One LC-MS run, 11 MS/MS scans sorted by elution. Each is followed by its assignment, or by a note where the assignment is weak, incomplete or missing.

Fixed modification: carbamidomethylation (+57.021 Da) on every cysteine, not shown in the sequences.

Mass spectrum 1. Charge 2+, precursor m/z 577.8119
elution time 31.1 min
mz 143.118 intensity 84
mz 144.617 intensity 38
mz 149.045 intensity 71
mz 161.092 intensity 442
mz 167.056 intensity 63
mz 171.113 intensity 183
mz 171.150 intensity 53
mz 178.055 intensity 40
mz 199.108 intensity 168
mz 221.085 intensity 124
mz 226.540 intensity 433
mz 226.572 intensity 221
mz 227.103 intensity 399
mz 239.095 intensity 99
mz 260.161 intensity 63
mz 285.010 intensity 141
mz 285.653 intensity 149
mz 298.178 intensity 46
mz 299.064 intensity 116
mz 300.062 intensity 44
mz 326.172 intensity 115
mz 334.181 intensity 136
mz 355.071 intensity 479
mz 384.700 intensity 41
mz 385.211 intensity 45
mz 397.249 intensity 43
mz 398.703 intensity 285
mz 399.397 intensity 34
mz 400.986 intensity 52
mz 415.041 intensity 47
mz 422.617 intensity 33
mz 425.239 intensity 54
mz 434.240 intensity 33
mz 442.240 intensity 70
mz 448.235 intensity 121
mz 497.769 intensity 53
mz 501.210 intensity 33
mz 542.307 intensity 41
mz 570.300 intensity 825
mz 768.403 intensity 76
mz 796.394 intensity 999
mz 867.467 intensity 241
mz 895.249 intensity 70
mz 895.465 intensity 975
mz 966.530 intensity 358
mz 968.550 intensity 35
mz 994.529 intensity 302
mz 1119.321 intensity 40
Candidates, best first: {"RGEVQPEVVAA": "99%"}
Ion assignments:
143.118  internal-VA-CO
161.092  y2
171.113  internal-VA
199.108  internal-PE-CO
227.103  internal-PE
260.161  y3
285.653  b5++
326.172  internal-PEV
334.181  b6++
398.703  b7++
425.239  internal-PEVV
442.240  b4
448.235  b8++
497.769  b9++
542.307  a5
570.300  b5
768.403  a7
796.394  b7
867.467  a8
895.465  b8
994.529  b9

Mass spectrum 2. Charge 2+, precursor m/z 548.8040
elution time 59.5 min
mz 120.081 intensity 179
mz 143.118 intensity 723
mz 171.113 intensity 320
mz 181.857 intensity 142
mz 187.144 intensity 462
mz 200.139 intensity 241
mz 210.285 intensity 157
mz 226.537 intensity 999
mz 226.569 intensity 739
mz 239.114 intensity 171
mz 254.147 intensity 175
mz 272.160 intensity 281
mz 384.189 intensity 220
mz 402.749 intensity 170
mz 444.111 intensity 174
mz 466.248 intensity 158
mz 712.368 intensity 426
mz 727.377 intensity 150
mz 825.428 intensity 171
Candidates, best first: {"GITINITHVE": "80%"}
Ion assignments:
143.118  a2
171.113  b2
254.147  b3-H2O
272.160  b3
384.189  y3
712.368  y6

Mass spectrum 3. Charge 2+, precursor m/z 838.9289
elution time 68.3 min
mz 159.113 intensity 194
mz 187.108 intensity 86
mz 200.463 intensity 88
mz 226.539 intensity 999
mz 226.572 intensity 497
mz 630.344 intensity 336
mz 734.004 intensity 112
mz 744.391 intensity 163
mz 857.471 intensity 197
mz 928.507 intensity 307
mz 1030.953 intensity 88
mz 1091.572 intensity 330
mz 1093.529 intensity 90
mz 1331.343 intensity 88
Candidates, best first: {"SVDGNLYALNPDGTLK": "90%"}
Ion assignments:
159.113  a2
187.108  b2
630.344  y6
744.391  y7
857.471  y8
928.507  y9
1091.572  y10

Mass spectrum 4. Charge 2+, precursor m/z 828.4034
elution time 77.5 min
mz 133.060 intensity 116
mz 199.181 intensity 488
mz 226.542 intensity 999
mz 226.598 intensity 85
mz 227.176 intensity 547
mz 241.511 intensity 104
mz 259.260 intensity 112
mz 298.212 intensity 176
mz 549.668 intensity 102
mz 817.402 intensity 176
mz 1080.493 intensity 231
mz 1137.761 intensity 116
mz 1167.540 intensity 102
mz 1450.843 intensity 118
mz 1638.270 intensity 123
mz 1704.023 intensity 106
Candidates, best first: {"ILAYDPFVKETDMN": "90%"}
Ion assignments:
133.060  y1
199.181  a2
227.176  b2
298.212  b3
1080.493  y9

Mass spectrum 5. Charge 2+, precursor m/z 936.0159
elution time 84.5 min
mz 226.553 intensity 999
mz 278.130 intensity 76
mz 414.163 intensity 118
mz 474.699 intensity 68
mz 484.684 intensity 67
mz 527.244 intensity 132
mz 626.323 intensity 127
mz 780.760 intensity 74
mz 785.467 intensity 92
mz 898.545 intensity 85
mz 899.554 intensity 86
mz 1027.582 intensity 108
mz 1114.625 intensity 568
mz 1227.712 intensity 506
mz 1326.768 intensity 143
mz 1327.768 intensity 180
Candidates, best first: {"GTTGDLVISEINGIQVVR": "90%"}
Ion assignments:
414.163  b5-H2O
527.244  b6-H2O
626.323  b7-H2O
785.467  y7
898.545  y8
899.554  y8 M+1
1027.582  y9
1114.625  y10
1227.712  y11
1326.768  y12
1327.768  y12 M+1

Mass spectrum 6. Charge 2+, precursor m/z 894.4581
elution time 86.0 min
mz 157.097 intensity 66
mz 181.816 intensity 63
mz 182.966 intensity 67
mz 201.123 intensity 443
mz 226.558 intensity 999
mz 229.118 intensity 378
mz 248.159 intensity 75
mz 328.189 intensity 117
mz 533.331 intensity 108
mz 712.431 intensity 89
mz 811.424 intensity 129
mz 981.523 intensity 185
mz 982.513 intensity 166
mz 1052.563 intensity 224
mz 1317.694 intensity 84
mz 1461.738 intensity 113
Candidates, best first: {"DIVGSTYAGIYDATLTK": "90%"}
Ion assignments:
157.097  internal-VG
201.123  a2
229.118  b2
248.159  y2
328.189  b3
533.331  y5
811.424  y7
981.523  y9
1052.563  y10

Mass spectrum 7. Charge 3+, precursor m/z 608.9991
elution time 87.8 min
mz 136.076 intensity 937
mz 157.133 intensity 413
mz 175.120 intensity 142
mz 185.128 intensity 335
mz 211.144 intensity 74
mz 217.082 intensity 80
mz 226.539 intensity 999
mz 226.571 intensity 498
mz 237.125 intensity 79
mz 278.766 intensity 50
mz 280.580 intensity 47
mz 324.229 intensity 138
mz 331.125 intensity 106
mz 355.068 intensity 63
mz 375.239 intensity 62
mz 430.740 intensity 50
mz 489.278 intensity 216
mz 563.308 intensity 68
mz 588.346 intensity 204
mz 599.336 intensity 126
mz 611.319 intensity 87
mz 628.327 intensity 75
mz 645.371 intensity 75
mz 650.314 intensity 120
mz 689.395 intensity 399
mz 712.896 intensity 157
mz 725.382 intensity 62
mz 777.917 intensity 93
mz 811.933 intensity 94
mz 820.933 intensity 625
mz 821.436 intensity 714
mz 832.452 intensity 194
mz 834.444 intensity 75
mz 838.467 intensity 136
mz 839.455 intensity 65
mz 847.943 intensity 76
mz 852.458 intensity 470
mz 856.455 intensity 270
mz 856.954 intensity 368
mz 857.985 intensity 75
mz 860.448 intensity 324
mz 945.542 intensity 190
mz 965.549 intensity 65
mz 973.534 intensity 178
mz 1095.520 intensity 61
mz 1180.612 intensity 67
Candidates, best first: unknown

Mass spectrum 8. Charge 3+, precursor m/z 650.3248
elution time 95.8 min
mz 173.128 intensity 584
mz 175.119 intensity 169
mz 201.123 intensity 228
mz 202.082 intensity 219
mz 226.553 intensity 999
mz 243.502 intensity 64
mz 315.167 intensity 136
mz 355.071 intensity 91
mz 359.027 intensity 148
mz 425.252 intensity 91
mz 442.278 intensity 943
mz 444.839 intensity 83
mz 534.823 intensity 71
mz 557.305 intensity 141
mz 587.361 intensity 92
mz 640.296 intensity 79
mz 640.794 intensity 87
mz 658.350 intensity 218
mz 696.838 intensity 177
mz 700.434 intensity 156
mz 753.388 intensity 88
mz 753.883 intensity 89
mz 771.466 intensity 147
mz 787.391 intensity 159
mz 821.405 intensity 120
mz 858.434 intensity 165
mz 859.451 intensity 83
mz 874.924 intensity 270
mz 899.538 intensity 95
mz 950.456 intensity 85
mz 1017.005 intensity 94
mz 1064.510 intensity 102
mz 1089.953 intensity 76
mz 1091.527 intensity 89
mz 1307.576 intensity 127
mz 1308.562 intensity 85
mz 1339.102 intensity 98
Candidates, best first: {"SLDQLIEQAAAETDPAVR with a sodium ion in place of a proton (+21.982 Da) (unlocalised)": "90%"}
Ion assignments:
173.128  a2
175.119  y1
201.123  b2
425.252  y4-NH3
442.278  y4
557.305  y5
640.296  y12++
640.794  y12++ M+1
658.350  y6
696.838  y13++
753.388  y14++
753.883  y14++ M+1
787.391  y7
821.405  b7
858.434  y8
874.924  y16++
1091.527  b10

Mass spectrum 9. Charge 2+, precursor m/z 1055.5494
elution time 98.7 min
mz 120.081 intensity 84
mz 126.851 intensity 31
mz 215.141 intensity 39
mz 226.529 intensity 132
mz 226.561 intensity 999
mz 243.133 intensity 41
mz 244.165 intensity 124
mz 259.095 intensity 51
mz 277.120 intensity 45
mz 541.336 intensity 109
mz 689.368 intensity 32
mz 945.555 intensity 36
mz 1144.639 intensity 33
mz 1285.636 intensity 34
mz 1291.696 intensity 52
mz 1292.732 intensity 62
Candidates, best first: {"ELFEEGIFAQAIGYPTVPK picked at isotope +1": "90%"}
Ion assignments:
120.081  F immonium
215.141  a2
243.133  b2
244.165  y2
541.336  y5
945.555  y9
1144.639  y11
1291.696  y12

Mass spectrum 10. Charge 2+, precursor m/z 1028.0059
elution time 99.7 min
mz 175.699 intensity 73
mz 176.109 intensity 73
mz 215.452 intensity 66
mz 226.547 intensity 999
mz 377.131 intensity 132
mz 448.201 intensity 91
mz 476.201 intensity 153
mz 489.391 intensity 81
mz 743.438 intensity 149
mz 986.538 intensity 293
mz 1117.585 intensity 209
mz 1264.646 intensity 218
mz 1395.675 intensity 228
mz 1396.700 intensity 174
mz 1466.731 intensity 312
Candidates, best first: {"SSSDVIAMFMGWGGVLIER": "90%"}
Ion assignments:
377.131  b4
448.201  a5
476.201  b5
743.438  y7
986.538  y9
1117.585  y10
1264.646  y11
1395.675  y12
1466.731  y13

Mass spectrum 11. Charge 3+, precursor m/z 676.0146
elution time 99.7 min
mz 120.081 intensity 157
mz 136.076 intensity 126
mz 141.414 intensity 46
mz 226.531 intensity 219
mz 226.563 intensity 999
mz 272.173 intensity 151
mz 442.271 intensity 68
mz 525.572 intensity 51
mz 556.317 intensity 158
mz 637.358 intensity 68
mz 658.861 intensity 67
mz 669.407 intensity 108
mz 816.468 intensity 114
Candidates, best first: {"AAPFMVELYGMFINAVPR": "90%"}
Ion assignments:
120.081  F immonium
136.076  Y immonium
272.173  y2
442.271  y4
556.317  y5
669.407  y6
816.468  y7

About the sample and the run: The material is from Fervidobacterium pennivorans DSM 9078. Conditions of this sample: strain: DSM 9078; genome: CP003260. Protease: trypsin. The mass spectrometer was Orbitrap Exploris 480.